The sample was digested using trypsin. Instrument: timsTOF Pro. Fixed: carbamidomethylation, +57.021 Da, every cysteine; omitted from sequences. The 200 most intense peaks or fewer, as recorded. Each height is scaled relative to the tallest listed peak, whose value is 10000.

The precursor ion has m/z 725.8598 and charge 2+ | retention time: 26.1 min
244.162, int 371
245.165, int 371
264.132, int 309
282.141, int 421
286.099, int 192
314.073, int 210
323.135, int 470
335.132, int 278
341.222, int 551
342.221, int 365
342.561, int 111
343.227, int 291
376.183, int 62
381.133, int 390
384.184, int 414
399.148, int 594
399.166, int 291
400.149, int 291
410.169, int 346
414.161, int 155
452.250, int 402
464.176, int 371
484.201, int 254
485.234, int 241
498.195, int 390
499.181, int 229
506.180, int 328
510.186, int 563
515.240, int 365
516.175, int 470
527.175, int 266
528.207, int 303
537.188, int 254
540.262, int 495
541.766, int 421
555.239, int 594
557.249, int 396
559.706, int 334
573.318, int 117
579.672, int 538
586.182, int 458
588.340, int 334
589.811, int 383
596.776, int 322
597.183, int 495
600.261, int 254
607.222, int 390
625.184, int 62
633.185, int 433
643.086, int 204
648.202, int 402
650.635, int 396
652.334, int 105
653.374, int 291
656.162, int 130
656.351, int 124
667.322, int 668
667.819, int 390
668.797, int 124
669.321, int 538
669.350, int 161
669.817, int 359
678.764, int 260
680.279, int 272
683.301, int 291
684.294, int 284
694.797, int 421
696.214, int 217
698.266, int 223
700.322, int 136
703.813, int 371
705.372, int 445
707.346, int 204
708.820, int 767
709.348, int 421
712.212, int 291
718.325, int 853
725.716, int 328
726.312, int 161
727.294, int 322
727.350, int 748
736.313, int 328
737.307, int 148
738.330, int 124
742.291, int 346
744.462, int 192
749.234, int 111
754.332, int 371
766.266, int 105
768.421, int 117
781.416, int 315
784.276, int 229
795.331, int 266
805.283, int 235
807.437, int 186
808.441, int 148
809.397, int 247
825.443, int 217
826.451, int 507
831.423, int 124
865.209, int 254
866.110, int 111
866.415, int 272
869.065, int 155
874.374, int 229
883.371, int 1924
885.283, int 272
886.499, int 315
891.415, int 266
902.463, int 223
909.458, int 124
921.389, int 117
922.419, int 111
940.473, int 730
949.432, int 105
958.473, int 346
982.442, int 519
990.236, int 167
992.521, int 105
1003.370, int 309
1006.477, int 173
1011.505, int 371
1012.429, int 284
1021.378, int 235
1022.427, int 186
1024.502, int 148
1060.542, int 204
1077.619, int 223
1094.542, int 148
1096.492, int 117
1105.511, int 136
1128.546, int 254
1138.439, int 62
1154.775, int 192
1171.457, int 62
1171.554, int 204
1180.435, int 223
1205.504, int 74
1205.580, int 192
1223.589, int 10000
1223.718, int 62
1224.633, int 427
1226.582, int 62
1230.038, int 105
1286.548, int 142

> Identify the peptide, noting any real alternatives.
VQPDADGVQAEPPK, 99%

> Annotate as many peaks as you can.
mz,ion
1223.589,y12
940.473,y9
667.322,y13-H2O^2
399.148,internal PDAD
555.239,internal PDADGV
341.222,y3
452.250,y4-H2O
667.819,y13-H2O^2 iso1
244.162,y2
1011.505,y10
400.149,internal PDAD iso1
683.301,b7
825.443,y8
1205.580,y12-H2O
807.437,y8-H2O
669.350,y6
808.441,y8-H2O iso1
768.421,y7
652.334,y6-NH3

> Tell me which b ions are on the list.
b7.

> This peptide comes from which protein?
Uncharacterized protein LOC109057191 isoform X1 (LOC109057191, A0A9Q9ZWK9, Cyprinus carpio), residues 259 to 272 (other genes whose proteins hold it: 4).

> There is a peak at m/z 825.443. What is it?
Ion y8 is the peak at m/z 825.443: the last 8 residues (GVQAEPPK), charge 1+.

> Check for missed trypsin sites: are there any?
It has none.